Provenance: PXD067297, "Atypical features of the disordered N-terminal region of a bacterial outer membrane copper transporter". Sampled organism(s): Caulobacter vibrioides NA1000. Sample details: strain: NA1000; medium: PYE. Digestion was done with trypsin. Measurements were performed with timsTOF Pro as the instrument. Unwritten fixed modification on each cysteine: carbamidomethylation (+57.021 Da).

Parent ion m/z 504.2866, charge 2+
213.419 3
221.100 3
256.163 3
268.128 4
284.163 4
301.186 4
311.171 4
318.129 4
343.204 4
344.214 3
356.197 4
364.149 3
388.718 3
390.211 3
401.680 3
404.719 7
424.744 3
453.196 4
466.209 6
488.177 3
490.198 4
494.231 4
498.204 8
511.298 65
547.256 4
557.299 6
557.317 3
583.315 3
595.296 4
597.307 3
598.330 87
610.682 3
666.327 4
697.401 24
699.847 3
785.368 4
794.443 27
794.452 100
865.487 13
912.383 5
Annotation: 311.171 (b4); 511.298 (y5); 598.330 (y6); 697.401 (y7); 794.452 (y8); 865.487 (y9)
Candidate: AAAPVSPAPAR 99%
Modifications: none; Elemental formula: C44H74N14O13; Calculated mass: 1006.5560 Da; Explained intensity: 65%; Source protein: Dihydrolipoyllysine-residue succinyltransferase component of 2-oxoglutarate dehydrogenase complex (sucB, A0A0H3C529); Measured neutral mass: 1006.559 Da; Cleavage: one end was not made by the enzyme